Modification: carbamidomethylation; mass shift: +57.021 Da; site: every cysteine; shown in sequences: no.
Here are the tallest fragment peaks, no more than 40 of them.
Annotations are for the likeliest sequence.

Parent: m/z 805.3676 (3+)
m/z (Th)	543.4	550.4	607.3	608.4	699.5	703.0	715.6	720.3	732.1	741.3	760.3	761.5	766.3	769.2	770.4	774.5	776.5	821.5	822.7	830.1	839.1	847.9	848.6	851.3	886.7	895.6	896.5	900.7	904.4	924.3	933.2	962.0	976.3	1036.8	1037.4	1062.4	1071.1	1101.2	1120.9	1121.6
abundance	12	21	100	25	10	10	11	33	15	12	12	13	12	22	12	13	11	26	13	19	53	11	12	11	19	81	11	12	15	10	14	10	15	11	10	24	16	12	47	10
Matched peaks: 550.4 (y4), 607.3 (y5 +G), 720.3 (y6 +L), 821.5 (y7 +T), 1071.1 (y18^2+), 847.9 (b14^2+), 904.4 (b15^2+ +L), 933.2 (b16^2+ +G), 1120.9 (b19^2+ +DM[Oxidation]I), 732.1 (b12-H2O^2+), 839.1 (b14-H2O^2+), 895.6 (b15-H2O^2+), 608.4 (y5 isotope), 822.7 (y7 isotope)
Proposed peptides: {"SWTATTYM[Oxidation]EYETLTLGDM[Oxidation]IR": "90%"}
PTMs: oxidation on M8 and oxidation on M18 | Formula: C105H160N24O37S2 | Intensity explained: 58% | Cleavages seen: 6 of 19 | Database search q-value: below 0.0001 | Protein match: Dipeptidyl peptidase 1 (CTSC, P53634) | Location: 184-203 | Protein's organism: Homo sapiens | Residues the ladder does not order: S1-W2, T3-L13, D17-I19

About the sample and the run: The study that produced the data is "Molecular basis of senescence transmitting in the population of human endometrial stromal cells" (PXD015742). The analysed material came from Homo sapiens. Sample conditions: strain: endometrial stromal cells from menstrual blood; material: conditioned medium (secretome); treatment: untreated (young control); medium: serum-free DMEM/F12, 16 h conditioning. Enzyme: trypsin. The mass spectrometer was LTQ Orbitrap Velos. Fragment masses are of low resolution, good to about 0.5 m/z.